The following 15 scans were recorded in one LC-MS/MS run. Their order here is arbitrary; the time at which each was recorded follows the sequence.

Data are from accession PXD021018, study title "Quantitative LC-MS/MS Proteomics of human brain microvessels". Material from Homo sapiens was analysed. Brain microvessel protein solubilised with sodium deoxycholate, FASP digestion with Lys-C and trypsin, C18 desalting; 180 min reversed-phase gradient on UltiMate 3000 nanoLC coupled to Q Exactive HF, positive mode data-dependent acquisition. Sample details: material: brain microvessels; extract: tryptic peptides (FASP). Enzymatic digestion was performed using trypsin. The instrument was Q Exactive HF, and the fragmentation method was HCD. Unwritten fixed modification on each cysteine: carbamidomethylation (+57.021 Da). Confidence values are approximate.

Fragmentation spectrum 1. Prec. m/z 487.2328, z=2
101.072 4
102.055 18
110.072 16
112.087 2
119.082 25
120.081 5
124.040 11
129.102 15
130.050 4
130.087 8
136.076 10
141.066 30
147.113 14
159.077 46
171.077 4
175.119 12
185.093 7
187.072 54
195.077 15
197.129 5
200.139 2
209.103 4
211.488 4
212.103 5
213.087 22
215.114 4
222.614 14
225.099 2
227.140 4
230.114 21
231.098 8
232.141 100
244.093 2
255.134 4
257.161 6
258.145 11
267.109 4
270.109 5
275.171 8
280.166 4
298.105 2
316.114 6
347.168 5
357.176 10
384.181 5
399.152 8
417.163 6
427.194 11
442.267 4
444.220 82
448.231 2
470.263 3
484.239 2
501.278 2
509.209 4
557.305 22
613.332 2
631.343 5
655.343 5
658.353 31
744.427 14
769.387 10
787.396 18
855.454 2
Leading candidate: GEETLPDGR, near certain
What each peak is: y1 175.119 | y2 232.141 | y3 347.168 | y4 444.220 | y4++ 222.614 | y5 557.305 | y6 658.353 | y7 787.396 | b2 187.072 | b3 316.114 | b4 417.163 | y2-NH3 215.114 | y4-NH3 427.194 | y7-H2O 769.387 | b3-H2O 298.105 | b4-H2O 399.152 | a2 159.077 | int. PD-CO 185.093 | int. PD 213.087 | int. ET 231.098 | int. PDG 270.109 | immonium E 102.055 | immonium R-NH3 112.087
Retention time: 17.0 min

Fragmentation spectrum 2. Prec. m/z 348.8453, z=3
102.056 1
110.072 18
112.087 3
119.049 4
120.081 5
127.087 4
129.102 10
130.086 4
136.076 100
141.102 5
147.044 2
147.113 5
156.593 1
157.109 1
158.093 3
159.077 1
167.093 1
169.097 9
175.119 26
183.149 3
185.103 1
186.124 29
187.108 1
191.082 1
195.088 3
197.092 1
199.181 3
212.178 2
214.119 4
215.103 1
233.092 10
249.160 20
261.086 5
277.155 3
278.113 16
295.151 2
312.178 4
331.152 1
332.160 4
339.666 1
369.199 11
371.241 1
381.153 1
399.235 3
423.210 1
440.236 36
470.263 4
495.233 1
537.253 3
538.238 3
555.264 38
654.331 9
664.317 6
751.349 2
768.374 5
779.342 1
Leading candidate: LYNVDAGHR, near certain
What each peak is: y1 175.119 | y2 312.178 | y2++ 156.593 | y3 369.199 | y3++ 185.103 | y4 440.236 | y5 555.264 | y6 654.331 | y7 768.374 | b2 277.155 | y1-H2O 157.109 | y1-NH3 158.093 | y2-NH3 295.151 | y4-NH3 423.210 | y5-H2O 537.253 | y5-NH3 538.238 | y7-NH3 751.349 | a2 249.160 | int. GH-CO 167.093 | int. NV-CO 186.124 | int. VD-CO 187.108 | int. GH 195.088 | int. NV 214.119 | int. VD 215.103 | int. YN 278.113 | int. DAGH 381.153 | immonium H 110.072 | immonium R-NH3 112.087 | immonium Y 136.076
Retention time: 15.9 min

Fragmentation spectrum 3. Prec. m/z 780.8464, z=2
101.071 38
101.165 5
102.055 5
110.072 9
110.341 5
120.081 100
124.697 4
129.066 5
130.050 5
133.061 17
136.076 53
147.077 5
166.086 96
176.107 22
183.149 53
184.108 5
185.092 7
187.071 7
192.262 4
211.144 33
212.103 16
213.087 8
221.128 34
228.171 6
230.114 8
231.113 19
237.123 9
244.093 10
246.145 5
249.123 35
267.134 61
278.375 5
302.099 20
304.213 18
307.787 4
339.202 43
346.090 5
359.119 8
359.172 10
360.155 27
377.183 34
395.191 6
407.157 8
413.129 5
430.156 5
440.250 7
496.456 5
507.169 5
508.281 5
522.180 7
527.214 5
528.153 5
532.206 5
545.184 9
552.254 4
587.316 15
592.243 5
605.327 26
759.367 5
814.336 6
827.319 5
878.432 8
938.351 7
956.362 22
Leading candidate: FTYDQDGEPIQTF, near certain
What each peak is: y1 166.086 | y2 267.134 | y3 395.191 | y4 508.281 | y5 605.327 | b2 249.123 | b4 527.214 | b7 827.319 | b8 956.362 | y3-H2O 377.183 | y5-H2O 587.316 | b2-H2O 231.113 | b8-H2O 938.351 | a2 221.128 | int. PI-CO 183.149 | int. GE 187.071 | int. PI 211.144 | int. QT-H2O 212.103 | int. QT 230.114 | int. DQ 244.093 | int. DGE 302.099 | int. PIQ 339.202 | int. DQD 359.119 | int. YDQ 407.157 | int. QDGE 430.156 | int. PIQT 440.250 | int. YDQD 522.180 | immonium Q 101.071 | immonium E 102.055 | immonium F 120.081 | immonium Y 136.076
Retention time: 128.0 min

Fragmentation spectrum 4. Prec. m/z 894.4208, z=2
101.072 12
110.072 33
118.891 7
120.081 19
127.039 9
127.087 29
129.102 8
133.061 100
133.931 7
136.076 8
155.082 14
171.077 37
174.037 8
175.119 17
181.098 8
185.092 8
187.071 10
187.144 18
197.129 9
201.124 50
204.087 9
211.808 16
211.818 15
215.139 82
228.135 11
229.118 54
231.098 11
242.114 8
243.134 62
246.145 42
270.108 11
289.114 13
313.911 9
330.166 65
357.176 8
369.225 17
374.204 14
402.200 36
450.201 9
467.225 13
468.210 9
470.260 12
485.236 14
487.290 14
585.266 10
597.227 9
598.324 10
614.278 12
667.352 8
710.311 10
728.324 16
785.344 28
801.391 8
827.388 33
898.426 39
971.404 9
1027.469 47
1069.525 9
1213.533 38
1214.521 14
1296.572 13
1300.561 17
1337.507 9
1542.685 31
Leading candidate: IESSSSHVAEGETLDLN, near certain
What each peak is: y1 133.061 | y2 246.145 | b2 243.134 | b3 330.166 | b7 728.324 | b8 827.388 | b9 898.426 | b10 1027.469 | b12 1213.533 | b15 1542.685 | y2-H2O 228.135 | y2-NH3 229.118 | b7-H2O 710.311 | b13-H2O 1296.572 | a2 215.139 | int. EG 187.071 | int. ET 231.098 | int. VAEG 357.176 | immonium H 110.072
Retention time: 53.8 min

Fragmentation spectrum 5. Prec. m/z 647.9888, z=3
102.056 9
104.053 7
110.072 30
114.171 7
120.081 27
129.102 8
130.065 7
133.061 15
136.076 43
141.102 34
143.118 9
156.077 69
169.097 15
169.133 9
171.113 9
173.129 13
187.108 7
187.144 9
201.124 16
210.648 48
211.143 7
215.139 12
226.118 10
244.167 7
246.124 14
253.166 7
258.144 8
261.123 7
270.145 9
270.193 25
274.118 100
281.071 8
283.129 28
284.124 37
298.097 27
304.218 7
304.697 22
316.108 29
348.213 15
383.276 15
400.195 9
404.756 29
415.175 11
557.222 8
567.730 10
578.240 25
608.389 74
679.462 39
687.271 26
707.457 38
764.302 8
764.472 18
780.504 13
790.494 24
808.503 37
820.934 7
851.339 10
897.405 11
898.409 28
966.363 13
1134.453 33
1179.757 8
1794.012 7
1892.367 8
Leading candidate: LRIPQVTPADSGEYVCH, near certain
What each peak is: y1 156.077 | y2 316.108 | y3 415.175 | y4 578.240 | y6 764.302 | y7 851.339 | y8 966.363 | y10 1134.453 | y10++ 567.730 | b2 270.193 | b3 383.276 | b5 608.389 | b5++ 304.697 | b6 707.457 | b7 808.503 | b7++ 404.756 | y2-H2O 298.097 | b2-NH3 253.166 | b7-H2O 790.494 | a6 679.462 | a7 780.504 | int. PA-CO 141.102 | int. PA 169.097 | int. VT-CO 173.129 | int. VT 201.124 | int. IP 211.143 | int. PQ 226.118 | int. TPA 270.145 | int. PAD 284.124 | int. PADSGE 557.222 | immonium E 102.056 | immonium H 110.072 | immonium Y 136.076
Retention time: 83.1 min

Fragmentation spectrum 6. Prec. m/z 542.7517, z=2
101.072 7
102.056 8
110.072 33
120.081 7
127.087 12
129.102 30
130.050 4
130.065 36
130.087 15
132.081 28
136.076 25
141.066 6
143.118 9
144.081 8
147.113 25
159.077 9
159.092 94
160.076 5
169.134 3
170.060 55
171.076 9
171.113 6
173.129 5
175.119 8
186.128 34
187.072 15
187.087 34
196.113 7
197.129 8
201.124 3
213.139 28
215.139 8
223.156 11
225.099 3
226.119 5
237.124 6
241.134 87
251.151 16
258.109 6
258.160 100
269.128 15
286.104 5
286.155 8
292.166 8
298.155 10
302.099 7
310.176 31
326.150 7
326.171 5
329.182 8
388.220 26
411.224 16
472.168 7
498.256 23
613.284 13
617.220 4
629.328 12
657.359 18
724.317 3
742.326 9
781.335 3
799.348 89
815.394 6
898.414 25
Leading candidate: WVGEDSTYK, near certain
What each peak is: y1 147.113 | y2 310.176 | y3 411.224 | y4 498.256 | y5 613.284 | y6 742.326 | y7 799.348 | y8 898.414 | b2 286.155 | y1-H2O 129.102 | y1-NH3 130.087 | y2-H2O 292.166 | y6-H2O 724.317 | y7-H2O 781.335 | a2 258.160 | int. GE-CO 159.077 | int. GE 187.072 | int. GED 302.099 | immonium E 102.056 | immonium Y 136.076 | immonium W 159.092
Retention time: 26.1 min

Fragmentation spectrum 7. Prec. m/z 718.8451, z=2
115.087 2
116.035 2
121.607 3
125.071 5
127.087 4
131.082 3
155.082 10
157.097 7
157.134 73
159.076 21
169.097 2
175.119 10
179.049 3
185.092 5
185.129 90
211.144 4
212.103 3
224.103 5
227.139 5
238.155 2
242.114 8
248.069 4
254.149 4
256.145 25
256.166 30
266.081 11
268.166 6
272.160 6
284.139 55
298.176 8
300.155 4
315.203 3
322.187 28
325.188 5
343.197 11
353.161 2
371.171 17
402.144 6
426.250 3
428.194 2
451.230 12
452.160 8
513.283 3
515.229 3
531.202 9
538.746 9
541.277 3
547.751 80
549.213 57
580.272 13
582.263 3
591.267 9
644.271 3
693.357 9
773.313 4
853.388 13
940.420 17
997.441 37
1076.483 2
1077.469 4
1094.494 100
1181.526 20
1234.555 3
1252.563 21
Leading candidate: ALASPGSCLEEFR, near certain
What each peak is: y1 175.119 | y2 322.187 | y3 451.230 | y4 580.272 | y5 693.357 | y6 853.388 | y7 940.420 | y8 997.441 | y9 1094.494 | y9++ 547.751 | y10 1181.526 | y10++ 591.267 | y11 1252.563 | b2 185.129 | b3 256.166 | b4 343.197 | y9-H2O 1076.483 | y9-NH3 1077.469 | y9-H2O++ 538.746 | y10-H2O++ 582.263 | y11-H2O 1234.555 | b3-H2O 238.155 | b4-H2O 325.188 | a2 157.134 | a4 315.203 | int. PG-CO 127.087 | int. AS-CO 131.082 | int. PG 155.082 | int. SP-CO 157.097 | int. AS 159.076 | int. SP 185.092 | int. SPG-H2O 224.103 | int. SPG 242.114 | int. SC 248.069 | int. LAS-H2O 254.149 | int. LAS 272.160 | int. PGSC 402.144 | int. PGSCL 515.229 | int. PGSCLE 644.271
Retention time: 86.4 min

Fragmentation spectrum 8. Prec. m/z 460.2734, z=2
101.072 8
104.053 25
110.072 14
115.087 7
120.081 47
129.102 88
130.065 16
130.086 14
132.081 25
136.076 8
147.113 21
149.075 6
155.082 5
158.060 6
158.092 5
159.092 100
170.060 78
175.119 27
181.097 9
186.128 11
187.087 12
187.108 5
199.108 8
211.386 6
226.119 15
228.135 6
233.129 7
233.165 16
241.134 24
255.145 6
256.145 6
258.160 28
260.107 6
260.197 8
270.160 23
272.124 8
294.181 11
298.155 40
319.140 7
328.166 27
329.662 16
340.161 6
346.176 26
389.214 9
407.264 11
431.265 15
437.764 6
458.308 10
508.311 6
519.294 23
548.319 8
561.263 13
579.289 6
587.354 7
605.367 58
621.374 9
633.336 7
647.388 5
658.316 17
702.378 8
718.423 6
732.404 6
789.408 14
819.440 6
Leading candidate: WKPTFIK, near certain
What each peak is: y1 147.113 | y2 260.197 | y3 407.264 | y4 508.311 | y5 605.367 | y1-H2O 129.102 | y1-NH3 130.086 | y5-H2O 587.354 | y5-H2O++ 294.181 | b2-NH3 298.155 | int. PTF-H2O 328.166 | int. PTF 346.176 | immonium F 120.081 | immonium W 159.092
Retention time: 37.6 min

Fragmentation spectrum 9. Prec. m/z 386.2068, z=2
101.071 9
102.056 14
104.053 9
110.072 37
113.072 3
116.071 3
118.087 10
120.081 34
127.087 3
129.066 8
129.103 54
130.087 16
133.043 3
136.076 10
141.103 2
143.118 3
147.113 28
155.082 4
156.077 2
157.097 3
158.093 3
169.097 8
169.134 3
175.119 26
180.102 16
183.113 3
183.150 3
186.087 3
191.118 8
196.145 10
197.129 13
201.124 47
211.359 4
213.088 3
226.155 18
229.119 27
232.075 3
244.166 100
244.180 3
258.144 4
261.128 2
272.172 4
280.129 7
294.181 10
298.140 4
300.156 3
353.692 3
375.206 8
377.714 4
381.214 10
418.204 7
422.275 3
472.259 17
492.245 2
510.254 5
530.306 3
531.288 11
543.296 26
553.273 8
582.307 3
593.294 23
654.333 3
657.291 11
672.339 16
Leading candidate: VEAPMPK, near certain
What each peak is: y1 147.113 | y2 244.166 | y3 375.206 | y4 472.259 | y5 543.296 | y6 672.339 | b2 229.119 | b3 300.156 | y1-H2O 129.103 | y1-NH3 130.087 | y2-H2O 226.155 | y6-H2O 654.333 | a2 201.124 | int. EAP-H2O 280.129 | int. EAP 298.140 | immonium E 102.056 | immonium M 104.053
Retention time: 16.8 min

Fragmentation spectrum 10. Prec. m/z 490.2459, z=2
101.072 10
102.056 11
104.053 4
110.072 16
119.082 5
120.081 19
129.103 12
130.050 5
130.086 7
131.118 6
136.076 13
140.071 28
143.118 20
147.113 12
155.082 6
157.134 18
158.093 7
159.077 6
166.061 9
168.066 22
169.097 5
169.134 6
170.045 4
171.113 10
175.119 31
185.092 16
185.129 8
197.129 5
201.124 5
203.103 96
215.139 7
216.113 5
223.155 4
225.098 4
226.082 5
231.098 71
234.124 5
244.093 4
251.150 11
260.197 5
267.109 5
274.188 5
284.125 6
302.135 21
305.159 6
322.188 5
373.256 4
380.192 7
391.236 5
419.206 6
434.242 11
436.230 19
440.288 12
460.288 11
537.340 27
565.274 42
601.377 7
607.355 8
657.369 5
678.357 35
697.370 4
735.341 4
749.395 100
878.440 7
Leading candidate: TEAIENFR, near certain
What each peak is: y1 175.119 | y2 322.188 | y3 436.230 | y4 565.274 | y5 678.357 | y6 749.395 | y7 878.440 | b2 231.098 | b3 302.135 | y1-NH3 158.093 | y2-NH3 305.159 | y3-NH3 419.206 | b3-H2O 284.125 | a2 203.103 | int. AI-CO 157.134 | int. AI 185.129 | int. EN-H2O 226.082 | int. EN 244.093 | immonium E 102.056 | immonium F 120.081
Retention time: 28.3 min

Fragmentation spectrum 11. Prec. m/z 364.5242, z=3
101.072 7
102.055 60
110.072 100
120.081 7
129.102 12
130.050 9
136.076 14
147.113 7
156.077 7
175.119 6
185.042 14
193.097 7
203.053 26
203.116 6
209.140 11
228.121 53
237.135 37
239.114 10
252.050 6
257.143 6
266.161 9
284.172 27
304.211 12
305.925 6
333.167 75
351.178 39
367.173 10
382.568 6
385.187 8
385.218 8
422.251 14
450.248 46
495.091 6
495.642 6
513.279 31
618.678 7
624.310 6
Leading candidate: HVNVEGATHK, near certain
What each peak is: y1 147.113 | y2 284.172 | y3 385.218 | y5 513.279 | y5++ 257.143 | b2 237.135 | b3 351.178 | b4 450.248 | y1-H2O 129.102 | y2-H2O 266.161 | y6-H2O 624.310 | b3-H2O 333.167 | a2 209.140 | a4 422.251 | int. TH 239.114 | int. GATH 367.173 | immonium E 102.055 | immonium H 110.072
Retention time: 11.8 min

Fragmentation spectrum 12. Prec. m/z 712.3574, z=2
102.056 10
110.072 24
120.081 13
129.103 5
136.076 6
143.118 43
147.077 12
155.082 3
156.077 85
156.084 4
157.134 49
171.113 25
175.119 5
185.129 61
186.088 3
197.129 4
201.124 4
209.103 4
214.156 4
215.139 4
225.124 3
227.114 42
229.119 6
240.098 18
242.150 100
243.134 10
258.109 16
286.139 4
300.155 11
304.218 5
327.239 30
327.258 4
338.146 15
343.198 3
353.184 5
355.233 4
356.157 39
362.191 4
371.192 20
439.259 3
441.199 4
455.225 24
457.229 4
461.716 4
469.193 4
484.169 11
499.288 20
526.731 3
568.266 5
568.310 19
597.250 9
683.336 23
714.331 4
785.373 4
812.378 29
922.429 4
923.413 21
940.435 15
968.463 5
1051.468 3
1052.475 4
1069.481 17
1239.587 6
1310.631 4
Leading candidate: IAGLEQEDLVEAH, near certain
What each peak is: y1 156.077 | y2 227.114 | y3 356.157 | y4 455.225 | y5 568.310 | y6 683.336 | y7 812.378 | y8 940.435 | y9 1069.481 | y11 1239.587 | y12 1310.631 | b2 185.129 | b3 242.150 | b4 355.233 | y2-H2O 209.103 | y3-H2O 338.146 | y8-H2O 922.429 | y8-NH3 923.413 | y8-H2O++ 461.716 | y9-H2O 1051.468 | y9-NH3++ 526.731 | a2 157.134 | a3 214.156 | a4 327.239 | int. GL-CO 143.118 | int. GL 171.113 | int. DL-CO 201.124 | int. LE-CO 215.139 | int. LE-H2O 225.124 | int. DL 229.119 | int. EQ-H2O 240.098 | int. LE 243.134 | int. EQ 258.109 | int. GLE 300.155 | int. LEQ-H2O 353.184 | int. LEQ 371.192 | int. EDLV 457.229 | immonium E 102.056 | immonium H 110.072
Retention time: 80.4 min

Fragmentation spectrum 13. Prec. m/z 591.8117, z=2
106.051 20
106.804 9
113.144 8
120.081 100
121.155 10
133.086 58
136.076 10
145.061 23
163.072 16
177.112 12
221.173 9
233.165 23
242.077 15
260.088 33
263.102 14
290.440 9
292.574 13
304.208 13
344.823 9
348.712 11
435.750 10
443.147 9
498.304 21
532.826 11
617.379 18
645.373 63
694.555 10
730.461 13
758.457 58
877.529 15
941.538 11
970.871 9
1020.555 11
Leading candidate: RDILFLFDGS, near certain
What each peak is: y1 106.051 | y2 163.072 | b4 498.304 | b5 645.373 | b6 758.457 | b8 1020.555 | y2-H2O 145.061 | y3-H2O 260.088 | a5 617.379 | a6 730.461 | int. FD 263.102 | immonium F 120.081
Retention time: 163.7 min

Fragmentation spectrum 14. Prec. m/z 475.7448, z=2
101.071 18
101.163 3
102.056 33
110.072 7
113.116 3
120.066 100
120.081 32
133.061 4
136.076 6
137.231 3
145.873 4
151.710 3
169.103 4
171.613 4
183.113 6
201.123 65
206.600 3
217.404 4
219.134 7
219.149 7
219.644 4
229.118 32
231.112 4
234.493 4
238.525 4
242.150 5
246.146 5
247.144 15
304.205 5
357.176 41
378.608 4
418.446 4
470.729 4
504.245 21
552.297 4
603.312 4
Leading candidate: DLQFVEVT, near certain
What each peak is: y1 120.066 | y2 219.134 | b2 229.118 | b3 357.176 | b4 504.245 | b5 603.312 | y1-H2O 102.056 | a2 201.123 | int. FV-CO 219.149 | int. LQ 242.150 | int. FV 247.144 | immonium Q 101.071 | immonium F 120.081
Retention time: 123.2 min

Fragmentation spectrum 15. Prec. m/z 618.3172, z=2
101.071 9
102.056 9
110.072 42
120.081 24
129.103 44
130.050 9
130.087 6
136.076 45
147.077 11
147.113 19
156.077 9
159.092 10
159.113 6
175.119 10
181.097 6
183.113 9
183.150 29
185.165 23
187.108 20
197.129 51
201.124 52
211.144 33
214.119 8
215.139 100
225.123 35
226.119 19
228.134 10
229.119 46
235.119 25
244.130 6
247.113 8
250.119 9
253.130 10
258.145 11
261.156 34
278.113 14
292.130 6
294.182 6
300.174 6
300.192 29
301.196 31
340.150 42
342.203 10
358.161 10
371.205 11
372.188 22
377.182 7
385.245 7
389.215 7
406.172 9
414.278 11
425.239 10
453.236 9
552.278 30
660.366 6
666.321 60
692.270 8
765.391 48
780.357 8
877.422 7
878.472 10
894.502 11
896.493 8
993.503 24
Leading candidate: ELDLVNYQNK, near certain
What each peak is: y1 147.113 | y2 261.156 | y3 389.215 | y4 552.278 | y5 666.321 | y6 765.391 | y7 878.472 | y8 993.503 | b3 358.161 | y1-H2O 129.103 | y1-NH3 130.087 | y2-NH3 244.130 | y3-H2O 371.205 | y3-NH3 372.188 | b2-H2O 225.123 | b3-H2O 340.150 | b4-H2O 453.236 | a1 102.056 | a2 215.139 | int. LD-CO 201.124 | int. VN 214.119 | int. LD 229.119 | int. NY-CO 250.119 | int. NY 278.113 | int. YQ 292.130 | int. LDL 342.203 | int. VNY 377.182 | int. NYQ 406.172 | immonium Q 101.071 | immonium Y 136.076
Retention time: 56.3 min